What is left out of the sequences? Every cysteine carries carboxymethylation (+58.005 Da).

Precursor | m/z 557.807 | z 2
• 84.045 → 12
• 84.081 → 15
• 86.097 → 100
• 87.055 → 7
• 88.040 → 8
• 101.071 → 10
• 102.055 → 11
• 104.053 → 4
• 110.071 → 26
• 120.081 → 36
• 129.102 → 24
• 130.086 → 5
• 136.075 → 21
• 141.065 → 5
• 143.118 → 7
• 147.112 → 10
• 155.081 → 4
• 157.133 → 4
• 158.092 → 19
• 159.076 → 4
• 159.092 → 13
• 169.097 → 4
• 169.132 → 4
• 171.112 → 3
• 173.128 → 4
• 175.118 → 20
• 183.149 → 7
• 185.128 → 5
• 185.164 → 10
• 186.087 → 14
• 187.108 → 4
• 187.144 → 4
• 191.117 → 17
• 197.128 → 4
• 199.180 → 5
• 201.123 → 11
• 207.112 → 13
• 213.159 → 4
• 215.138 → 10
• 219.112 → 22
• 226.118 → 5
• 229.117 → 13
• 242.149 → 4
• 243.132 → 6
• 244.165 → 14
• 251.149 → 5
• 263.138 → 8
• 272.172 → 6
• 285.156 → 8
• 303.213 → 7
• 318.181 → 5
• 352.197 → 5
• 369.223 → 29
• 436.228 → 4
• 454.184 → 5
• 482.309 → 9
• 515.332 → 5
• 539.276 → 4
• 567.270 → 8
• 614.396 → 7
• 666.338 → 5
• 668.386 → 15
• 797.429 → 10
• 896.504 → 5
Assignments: 175.118 = y1 +R, 272.172 = y2 +P, 369.223 = y3 +P, 482.309 = y4 +I, 668.386 = y5 +W, 797.429 = y6 +E, 896.504 = y7 +V, 219.112 = b2 +AF, 318.181 = b3 +V, 158.092 = y1-NH3, 352.197 = y3-NH3, 191.117 = a2, 201.123 = internal VE-CO, 229.117 = internal VE, 84.045 = Imm-E-H2O, 86.097 = Imm-L/I, 102.055 = Imm-E, 120.081 = Imm-F, 159.092 = Imm-W
Rank 1: AFVEWIPPR (secure)
PTMs: none | Calculated monoisotopic mass: 1113.5971 Da | Intensity explained: 51% | Bond coverage: 7 of 8 | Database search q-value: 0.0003 | Protein match: Tenascin-R (TNR, F7C5R7) | Residues: 520-528 | Taxon: Callithrix jacchus | Specificity: one end was not made by the enzyme | Stretches of unproven order: A1-F2

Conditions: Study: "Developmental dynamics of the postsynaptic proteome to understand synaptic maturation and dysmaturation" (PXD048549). Species listed for the study: Callithrix jacchus and Mus musculus. Sample conditions: health: normal; time: adult; extract: postsynaptic density fraction. The peptides come from proteins digested with trypsin. MS instrument: Q Exactive HF-X | fragmentation: HCD.